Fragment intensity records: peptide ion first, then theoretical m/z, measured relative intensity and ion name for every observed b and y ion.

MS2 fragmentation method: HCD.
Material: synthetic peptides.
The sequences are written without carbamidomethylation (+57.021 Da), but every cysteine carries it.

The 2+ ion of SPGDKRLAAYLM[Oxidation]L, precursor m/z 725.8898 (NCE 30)
132.102 : 40 (y1)
185.092 : 150 (b2)
242.114 : 50 (b3)
279.137 : 999 (y2)
357.140 : 260 (b4)
392.221 : 290 (y3)
413.233 : 20 (b8 2+)
448.751 : 90 (b9 2+)
485.235 : 30 (b5)
530.283 : 420 (b10 2+)
547.823 : 80 (y9 2+)
555.285 : 70 (y4)
586.825 : 939 (b11 2+)
605.337 : 30 (y10 2+)
626.322 : 40 (y5)
633.847 : 80 (y11 2+)
641.337 : 70 (b6)
660.342 : 889 (b12 2+)
682.374 : 180 (y12 2+)
697.359 : 10 (y6)
754.421 : 60 (b7)
825.458 : 170 (b8)
896.495 : 230 (b9)
966.544 : 40 (y8)
1059.558 : 330 (b10)
1094.639 : 80 (y9)
1172.642 : 450 (b11)
1209.666 : 10 (y10)
1266.688 : 60 (y11)
1319.678 : 20 (b12)

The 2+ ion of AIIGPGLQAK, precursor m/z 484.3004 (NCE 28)
147.113 : 30 (y1)
185.128 : 899 (b2)
218.150 : 40 (y2)
298.213 : 100 (b3)
307.187 : 799 (y6 2+)
335.698 : 110 (y7 2+)
346.208 : 90 (y3)
355.234 : 90 (b4)
392.240 : 240 (y8 2+)
459.293 : 30 (y4)
516.314 : 60 (y5)
613.367 : 490 (y6)
670.388 : 999 (y7)
783.472 : 679 (y8)

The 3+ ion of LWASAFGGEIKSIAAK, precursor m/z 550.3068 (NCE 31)
147.113 : 140 (y1)
218.150 : 110 (y2)
289.187 : 110 (y3)
300.171 : 370 (b2)
365.745 : 10 (y7 2+)
371.208 : 40 (b3)
402.271 : 40 (y4)
458.777 : 30 (y9 2+)
487.287 : 160 (y10 2+)
489.303 : 90 (y5)
560.822 : 450 (y11 2+)
596.340 : 240 (y12 2+)
617.398 : 100 (y6)
639.856 : 450 (y13 2+)
675.375 : 999 (y14 2+)
730.482 : 100 (y7)
768.414 : 170 (y15 2+)
859.525 : 40 (y8)
916.546 : 140 (y9)
973.568 : 440 (y10)
1120.636 : 140 (y11)
1191.673 : 40 (y12)
1278.705 : 30 (y13)

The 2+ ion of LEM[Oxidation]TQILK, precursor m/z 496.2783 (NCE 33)
147.113 : 679 (y1)
243.134 : 669 (b2)
260.197 : 529 (y2)
373.281 : 330 (y3)
375.215 : 30 (y6 2+)
390.169 : 130 (b3)
439.736 : 30 (y7 2+)
491.217 : 80 (b4)
501.340 : 210 (y4)
602.387 : 579 (y5)
619.276 : 190 (b5)
732.360 : 80 (b6)
749.423 : 999 (y6)
878.465 : 699 (y7)

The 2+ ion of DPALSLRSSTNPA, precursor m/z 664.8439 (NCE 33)
187.108 : 999 (y2)
213.087 : 190 (b2)
284.124 : 460 (b3)
301.151 : 30 (y3)
397.208 : 70 (b4)
484.240 : 30 (b5)
732.363 : 30 (y7)
845.448 : 40 (y8)
927.489 : 10 (b9)
932.480 : 190 (y9)
1028.537 : 80 (b10)
1045.564 : 80 (y10)
1116.601 : 40 (y11)
1142.580 : 160 (b11)

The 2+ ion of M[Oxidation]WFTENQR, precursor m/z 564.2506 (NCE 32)
175.119 : 50 (y1)
303.178 : 30 (y2)
334.122 : 220 (b2)
417.220 : 110 (y3)
481.190 : 120 (b3)
546.263 : 150 (y4)
647.311 : 629 (y5)
794.379 : 999 (y6)
980.458 : 160 (y7)

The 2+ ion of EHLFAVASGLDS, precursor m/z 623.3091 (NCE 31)
106.050 : 200 (y1)
221.077 : 999 (y2)
267.109 : 300 (b2)
334.161 : 60 (y3)
349.187 : 70 (b6 2+)
380.193 : 460 (b3)
384.706 : 110 (b7 2+)
391.182 : 70 (y4)
428.222 : 30 (b8 2+)
456.732 : 30 (b9 2+)
478.214 : 110 (y5)
527.261 : 230 (b4)
549.251 : 110 (y6)
598.298 : 639 (b5)
648.320 : 20 (y7)
697.367 : 879 (b6)
768.404 : 529 (b7)
855.436 : 170 (b8)
912.457 : 470 (b9)
1025.542 : 150 (b10)
1140.568 : 30 (b11)

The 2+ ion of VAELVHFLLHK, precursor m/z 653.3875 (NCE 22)
147.113 : 303 (y1)
171.113 : 222 (b2)
284.172 : 444 (y2)
300.155 : 454 (b3)
397.256 : 252 (y3)
413.239 : 575 (b4)
447.271 : 91 (y7 2+)
510.340 : 202 (y4)
512.308 : 394 (b5)
568.335 : 616 (y9 2+)
580.335 : 767 (b10 2+)
603.853 : 394 (y10 2+)
649.367 : 394 (b6)
657.408 : 404 (y5)
794.467 : 999 (y6)
796.435 : 141 (b7)
893.536 : 444 (y7)
909.519 : 222 (b8)
1022.603 : 444 (b9)
1135.662 : 121 (y9)
1159.662 : 232 (b10)